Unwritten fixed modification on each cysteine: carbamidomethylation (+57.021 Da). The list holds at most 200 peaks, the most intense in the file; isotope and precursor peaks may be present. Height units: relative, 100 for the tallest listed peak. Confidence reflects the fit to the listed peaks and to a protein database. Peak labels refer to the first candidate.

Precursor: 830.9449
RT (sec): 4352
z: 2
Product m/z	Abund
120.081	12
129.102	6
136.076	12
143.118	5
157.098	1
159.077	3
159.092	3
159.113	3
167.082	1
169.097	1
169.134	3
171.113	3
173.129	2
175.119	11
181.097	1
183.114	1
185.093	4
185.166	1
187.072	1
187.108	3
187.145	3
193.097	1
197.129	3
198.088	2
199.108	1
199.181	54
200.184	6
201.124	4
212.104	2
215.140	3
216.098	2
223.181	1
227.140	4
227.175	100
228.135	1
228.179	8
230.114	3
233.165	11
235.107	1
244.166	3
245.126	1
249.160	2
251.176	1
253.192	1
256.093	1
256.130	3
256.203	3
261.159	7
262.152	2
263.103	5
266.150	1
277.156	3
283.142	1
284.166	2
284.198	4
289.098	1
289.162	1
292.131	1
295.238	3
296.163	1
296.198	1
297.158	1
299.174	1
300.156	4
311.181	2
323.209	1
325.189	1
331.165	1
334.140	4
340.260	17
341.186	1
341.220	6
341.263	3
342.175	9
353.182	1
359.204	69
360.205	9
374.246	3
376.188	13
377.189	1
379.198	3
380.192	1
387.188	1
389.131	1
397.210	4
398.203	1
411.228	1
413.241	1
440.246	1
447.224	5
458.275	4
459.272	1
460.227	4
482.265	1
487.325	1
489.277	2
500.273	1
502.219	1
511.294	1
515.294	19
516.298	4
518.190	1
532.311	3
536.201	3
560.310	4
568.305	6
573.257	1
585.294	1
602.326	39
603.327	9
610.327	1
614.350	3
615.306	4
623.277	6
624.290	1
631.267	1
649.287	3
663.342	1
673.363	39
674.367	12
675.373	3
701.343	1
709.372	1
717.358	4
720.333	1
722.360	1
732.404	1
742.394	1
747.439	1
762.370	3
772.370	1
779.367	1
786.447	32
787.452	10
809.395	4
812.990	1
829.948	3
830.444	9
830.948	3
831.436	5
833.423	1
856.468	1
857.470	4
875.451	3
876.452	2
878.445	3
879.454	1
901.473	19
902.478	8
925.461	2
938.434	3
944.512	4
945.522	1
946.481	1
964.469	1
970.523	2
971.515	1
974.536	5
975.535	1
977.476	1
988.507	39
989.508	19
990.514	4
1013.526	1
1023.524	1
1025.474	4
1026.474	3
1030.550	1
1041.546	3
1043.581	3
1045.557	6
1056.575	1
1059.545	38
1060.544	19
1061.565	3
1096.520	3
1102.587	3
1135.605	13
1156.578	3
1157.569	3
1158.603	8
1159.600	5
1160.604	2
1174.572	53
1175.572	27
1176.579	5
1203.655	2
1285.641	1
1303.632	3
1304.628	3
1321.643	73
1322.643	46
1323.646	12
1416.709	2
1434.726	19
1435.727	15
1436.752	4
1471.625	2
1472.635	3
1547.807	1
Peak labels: -
Matches: unassigned
Precursor neutral mass: 1659.875 Da

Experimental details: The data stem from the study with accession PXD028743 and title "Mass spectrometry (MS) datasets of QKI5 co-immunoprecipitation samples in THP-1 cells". This one is from Homo sapiens. Digestion enzyme: trypsin. The instrument in this experiment was Q Exactive; ions were fragmented by HCD.